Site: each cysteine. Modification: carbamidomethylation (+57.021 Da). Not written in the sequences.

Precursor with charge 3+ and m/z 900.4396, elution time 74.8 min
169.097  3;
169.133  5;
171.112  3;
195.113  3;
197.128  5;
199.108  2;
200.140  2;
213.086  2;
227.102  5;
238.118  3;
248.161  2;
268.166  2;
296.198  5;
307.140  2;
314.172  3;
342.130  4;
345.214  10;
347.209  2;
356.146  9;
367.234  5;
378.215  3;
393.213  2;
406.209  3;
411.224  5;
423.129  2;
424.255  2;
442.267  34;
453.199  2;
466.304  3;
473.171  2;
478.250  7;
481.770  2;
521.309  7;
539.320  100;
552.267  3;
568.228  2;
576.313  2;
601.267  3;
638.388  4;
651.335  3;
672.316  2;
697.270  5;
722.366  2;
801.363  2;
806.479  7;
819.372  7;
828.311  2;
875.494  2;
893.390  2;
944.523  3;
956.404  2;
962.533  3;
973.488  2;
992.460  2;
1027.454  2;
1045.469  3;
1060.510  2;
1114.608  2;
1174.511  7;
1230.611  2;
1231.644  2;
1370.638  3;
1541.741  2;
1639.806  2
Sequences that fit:
- FAKMPDEPEEPVVAVSS[Phospho]PAVPPPTK | probable, 95%
Formula: C119H188N27O40PS
Calculated mass: 2698.2965 Da
Share of listed intensity explained: 88%
Cleavages seen: 14 of 24
From protein: Bromodomain-containing protein 4 (BRD4, O60885)
Position in protein: 454-478
Explained peaks:
169.097  3 int PA;
169.133  5 int PV-CO;
171.112  3 int VA;
195.113  3 int PP;
197.128  5 int PV;
199.108  2 int PT;
200.140  2 int AK;
213.086  2 int PD;
227.102  5 int EP;
238.118  3 ?;
248.161  2 y2;
268.166  2 int PAV;
296.198  5 int PVV;
307.140  2 ?;
314.172  3 ?;
342.130  4 int PDE;
345.214  10 y3;
347.209  2 b3;
356.146  9 int EPE;
367.234  5 int PVVA;
378.215  3 ?;
393.213  2 int PPPT;
406.209  3 ?;
411.224  5 ?;
423.129  2 int SS[Phospho]PA;
424.255  2 y4-H2O;
442.267  34 y4;
453.199  2 int PEEP;
466.304  3 int PVVAV;
473.171  2 int MPDE;
478.250  7 b4;
481.770  2 y10-H3PO4²⁺;
521.309  7 y5-H2O;
539.320  100 y5;
552.267  3 int PEEPV;
568.228  2 int PDEPE;
576.313  2 ?;
601.267  3 ?;
638.388  4 y6;
651.335  3 int PEEPVV;
672.316  2 b6-H2O;
697.270  5 int PDEPEE;
722.366  2 ?;
801.363  2 b7-H2O;
806.479  7 y8;
819.372  7 b7;
828.311  2 ?;
875.494  2 y9-H3PO4;
893.390  2 ?;
944.523  3 ?;
956.404  2 ?;
962.533  3 y10-H3PO4;
973.488  2 ?;
992.460  2 ?;
1027.454  2 b9-H2O;
1045.469  3 b9;
1060.510  2 y10;
1114.608  2 ?;
1174.511  7 b10;
1230.611  2 y12;
1231.644  2 ?;
1370.638  3 b12;
1541.741  2 ?;
1639.806  2 b15

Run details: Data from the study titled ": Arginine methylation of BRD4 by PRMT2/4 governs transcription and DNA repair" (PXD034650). Species sampled: Homo sapiens. Experimental condition: strain: HEK293T; material: Myc-BRD4 immunoprecipitate gel band; genotype: overexpression of Myc-BRD4. Enzymatic digestion was performed using trypsin. MS/MS on Orbitrap Fusion Lumos, fragmentation by HCD.